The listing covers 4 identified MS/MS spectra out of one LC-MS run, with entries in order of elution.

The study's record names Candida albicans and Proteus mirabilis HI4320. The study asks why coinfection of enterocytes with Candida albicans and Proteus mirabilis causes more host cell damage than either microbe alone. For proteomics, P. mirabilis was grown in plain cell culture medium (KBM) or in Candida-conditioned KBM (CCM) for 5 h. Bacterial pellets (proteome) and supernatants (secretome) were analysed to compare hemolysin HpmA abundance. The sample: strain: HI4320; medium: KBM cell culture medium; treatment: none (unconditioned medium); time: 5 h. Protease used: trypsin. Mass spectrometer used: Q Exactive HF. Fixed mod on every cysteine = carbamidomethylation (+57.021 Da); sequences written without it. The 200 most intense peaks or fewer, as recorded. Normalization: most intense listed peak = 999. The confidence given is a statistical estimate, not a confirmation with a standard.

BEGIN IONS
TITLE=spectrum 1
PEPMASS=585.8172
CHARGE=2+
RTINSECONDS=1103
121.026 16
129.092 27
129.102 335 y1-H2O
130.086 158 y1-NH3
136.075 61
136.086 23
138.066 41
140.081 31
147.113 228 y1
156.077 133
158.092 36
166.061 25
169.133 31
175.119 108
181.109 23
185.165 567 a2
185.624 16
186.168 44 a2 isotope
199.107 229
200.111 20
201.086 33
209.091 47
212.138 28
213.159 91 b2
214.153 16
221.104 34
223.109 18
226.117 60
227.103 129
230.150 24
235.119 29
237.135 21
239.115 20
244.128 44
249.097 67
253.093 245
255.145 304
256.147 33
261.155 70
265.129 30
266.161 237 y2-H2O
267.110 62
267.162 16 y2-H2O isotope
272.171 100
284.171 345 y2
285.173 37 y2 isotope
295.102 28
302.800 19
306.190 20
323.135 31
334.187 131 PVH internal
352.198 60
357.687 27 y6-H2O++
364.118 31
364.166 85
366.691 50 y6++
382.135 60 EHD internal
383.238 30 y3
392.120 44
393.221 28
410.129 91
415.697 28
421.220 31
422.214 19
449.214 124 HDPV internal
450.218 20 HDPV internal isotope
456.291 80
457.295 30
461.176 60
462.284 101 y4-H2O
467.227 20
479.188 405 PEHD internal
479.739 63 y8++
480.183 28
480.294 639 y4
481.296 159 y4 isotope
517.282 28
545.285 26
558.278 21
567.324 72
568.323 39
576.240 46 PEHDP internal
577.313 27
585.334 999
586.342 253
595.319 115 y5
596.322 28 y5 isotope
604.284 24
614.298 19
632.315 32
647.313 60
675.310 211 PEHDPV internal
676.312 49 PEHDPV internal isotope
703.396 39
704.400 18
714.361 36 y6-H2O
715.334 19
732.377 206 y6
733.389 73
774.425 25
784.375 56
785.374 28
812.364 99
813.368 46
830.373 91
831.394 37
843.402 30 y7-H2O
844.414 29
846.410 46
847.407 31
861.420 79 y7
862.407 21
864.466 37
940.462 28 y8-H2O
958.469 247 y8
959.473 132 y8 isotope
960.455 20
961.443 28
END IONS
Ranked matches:
  LVPEHDPVHK, very strong
Bond coverage: 8 of 9
Species: Proteus mirabilis
Residues whose order the peaks leave open: L1-V2

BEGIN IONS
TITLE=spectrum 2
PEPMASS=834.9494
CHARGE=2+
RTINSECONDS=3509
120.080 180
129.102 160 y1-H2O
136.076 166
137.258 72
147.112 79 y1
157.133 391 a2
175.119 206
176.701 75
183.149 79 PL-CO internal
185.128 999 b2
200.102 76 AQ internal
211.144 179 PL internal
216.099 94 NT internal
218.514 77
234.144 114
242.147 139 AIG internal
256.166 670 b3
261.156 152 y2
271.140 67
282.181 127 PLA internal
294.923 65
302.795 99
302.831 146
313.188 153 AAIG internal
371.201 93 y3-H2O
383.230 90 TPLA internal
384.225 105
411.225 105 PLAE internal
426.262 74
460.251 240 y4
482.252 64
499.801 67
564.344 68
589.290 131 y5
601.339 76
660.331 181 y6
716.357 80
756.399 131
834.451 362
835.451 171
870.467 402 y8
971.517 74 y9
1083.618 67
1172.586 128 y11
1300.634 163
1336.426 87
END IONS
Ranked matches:
  LAAIGASNTPLAEAQNK, very strong
Bond coverage: 10 of 16
Species: Proteus mirabilis
Residues whose order the peaks leave open: L1-A2, I4-A6, S7-N8, P10-L11, A14-Q15

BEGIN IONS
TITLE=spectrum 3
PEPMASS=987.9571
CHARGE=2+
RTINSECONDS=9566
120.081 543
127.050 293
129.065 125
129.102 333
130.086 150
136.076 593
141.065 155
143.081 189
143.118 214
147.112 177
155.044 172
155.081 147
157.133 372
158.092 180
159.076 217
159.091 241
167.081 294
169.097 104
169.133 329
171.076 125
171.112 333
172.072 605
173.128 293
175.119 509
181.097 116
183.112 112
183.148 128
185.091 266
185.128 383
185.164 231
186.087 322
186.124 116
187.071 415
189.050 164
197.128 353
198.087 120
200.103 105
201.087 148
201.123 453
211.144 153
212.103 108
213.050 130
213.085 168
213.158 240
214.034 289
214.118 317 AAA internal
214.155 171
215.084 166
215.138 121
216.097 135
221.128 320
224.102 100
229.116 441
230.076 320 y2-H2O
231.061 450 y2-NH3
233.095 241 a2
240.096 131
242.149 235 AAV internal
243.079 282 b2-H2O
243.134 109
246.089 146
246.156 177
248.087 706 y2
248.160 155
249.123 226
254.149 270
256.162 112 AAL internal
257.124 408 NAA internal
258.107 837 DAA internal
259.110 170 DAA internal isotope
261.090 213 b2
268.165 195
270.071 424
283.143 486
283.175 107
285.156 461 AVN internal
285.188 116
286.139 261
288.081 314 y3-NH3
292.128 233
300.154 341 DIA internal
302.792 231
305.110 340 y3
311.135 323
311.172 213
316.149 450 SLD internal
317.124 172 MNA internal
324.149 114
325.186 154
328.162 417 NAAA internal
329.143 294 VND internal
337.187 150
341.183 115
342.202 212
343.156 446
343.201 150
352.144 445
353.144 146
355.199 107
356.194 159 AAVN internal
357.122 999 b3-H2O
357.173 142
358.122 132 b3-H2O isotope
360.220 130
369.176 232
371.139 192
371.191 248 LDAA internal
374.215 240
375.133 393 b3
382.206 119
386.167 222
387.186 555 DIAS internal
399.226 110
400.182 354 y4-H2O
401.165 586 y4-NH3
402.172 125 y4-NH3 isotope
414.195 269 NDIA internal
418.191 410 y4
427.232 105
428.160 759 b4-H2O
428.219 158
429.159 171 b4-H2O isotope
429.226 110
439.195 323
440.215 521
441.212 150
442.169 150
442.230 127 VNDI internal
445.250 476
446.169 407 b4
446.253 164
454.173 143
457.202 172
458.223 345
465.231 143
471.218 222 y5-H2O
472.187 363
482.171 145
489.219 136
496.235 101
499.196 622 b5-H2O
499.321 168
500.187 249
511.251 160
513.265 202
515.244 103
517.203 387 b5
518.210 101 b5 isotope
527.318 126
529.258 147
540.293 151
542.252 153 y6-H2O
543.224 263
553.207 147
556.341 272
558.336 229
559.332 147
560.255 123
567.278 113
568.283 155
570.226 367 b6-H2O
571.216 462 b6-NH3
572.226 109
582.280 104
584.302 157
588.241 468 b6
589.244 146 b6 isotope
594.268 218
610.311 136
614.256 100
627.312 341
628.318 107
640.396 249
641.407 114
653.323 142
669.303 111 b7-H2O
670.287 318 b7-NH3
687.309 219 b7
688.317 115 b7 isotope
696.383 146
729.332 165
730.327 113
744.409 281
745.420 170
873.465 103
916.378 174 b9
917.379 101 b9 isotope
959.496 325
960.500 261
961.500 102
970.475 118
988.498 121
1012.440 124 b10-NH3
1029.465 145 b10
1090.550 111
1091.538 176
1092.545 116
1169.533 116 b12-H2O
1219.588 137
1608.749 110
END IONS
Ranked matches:
  EMNAAAVNDIASLDAALGND, very strong
Bond coverage: 11 of 19
Species: Proteus mirabilis
Residues whose order the peaks leave open: E1-M2, N8-D9, A11-A16, N19-D20

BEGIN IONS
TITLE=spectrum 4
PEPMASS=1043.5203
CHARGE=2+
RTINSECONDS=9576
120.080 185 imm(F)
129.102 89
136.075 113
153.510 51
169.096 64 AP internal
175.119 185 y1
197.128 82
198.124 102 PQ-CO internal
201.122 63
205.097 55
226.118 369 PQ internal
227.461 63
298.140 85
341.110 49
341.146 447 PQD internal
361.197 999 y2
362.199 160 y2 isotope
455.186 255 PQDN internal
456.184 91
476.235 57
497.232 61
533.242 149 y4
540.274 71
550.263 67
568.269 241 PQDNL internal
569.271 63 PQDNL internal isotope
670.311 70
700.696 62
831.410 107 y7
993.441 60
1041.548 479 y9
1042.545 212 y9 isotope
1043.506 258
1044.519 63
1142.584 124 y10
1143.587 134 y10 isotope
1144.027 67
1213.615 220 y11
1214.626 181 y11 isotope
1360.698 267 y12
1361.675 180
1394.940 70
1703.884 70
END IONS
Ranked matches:
  SAPQDNLFATPIANLGDWR, strong
Bond coverage: 8 of 18
Species: Proteus mirabilis
Residues whose order the peaks leave open: S1-L7, P11-I12, A13-L15, G16-D17